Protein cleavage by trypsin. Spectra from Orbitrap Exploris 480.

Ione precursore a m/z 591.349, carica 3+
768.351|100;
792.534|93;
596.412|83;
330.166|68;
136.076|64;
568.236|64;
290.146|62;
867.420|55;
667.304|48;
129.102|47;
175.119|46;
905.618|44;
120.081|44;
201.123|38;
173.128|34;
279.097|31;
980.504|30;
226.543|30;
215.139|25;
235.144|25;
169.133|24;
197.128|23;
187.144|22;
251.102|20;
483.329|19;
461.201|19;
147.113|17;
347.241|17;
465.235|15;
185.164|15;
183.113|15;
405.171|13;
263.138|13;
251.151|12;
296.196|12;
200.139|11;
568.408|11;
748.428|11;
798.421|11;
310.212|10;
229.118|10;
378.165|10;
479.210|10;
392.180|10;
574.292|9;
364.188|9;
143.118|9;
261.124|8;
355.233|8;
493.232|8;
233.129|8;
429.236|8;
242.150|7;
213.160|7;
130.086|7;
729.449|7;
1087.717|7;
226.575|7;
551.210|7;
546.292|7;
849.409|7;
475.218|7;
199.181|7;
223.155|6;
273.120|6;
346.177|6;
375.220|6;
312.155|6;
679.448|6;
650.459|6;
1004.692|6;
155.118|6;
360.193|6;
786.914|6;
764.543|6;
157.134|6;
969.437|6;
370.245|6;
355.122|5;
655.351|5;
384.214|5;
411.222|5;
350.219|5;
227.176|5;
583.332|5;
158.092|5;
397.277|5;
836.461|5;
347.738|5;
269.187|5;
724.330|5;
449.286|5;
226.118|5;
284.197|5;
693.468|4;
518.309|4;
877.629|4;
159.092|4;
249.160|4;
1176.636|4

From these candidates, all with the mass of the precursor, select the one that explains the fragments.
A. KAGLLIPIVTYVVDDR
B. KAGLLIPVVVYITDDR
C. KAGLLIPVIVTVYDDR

Choice C, KAGLLIPVIVTVYDDR. Ion types: b and y; matched: 12 for A, 12 for B and 17 for C.

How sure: 99%
Identified fragments:
120.081: b3-H2O^2
136.076: Imm-Y
158.092: y1-NH3
169.133: internal PV-CO
173.128: internal VT-CO
175.119: y1
183.113: b2-NH3
185.164: internal VI-CO
197.128: internal PV
199.181: internal LL-CO
200.139: b2
201.123: internal VT
213.160: internal VI
227.176: internal LL
235.144: internal VY-CO
242.150: internal AGL
251.102: internal YD-CO
263.138: internal VY
273.120: y2-NH3
279.097: internal YD
284.197: internal GLL
290.146: y2
310.212: internal IPV
346.177: internal TVY-H2O
355.233: internal AGLL
364.188: internal TVY
370.245: b4
378.165: internal VYD
397.277: internal GLLI
405.171: y3
479.210: internal TVYD
483.329: b5
551.210: y4-NH3
568.236: y4
596.412: b6
667.304: y5
693.468: b7
764.543: a8
768.351: y6
792.534: b8
849.409: y7-H2O
867.420: y7
877.629: a9
905.618: b9
980.504: y8
1004.692: b10
1087.717: b11-H2O
1176.636: y10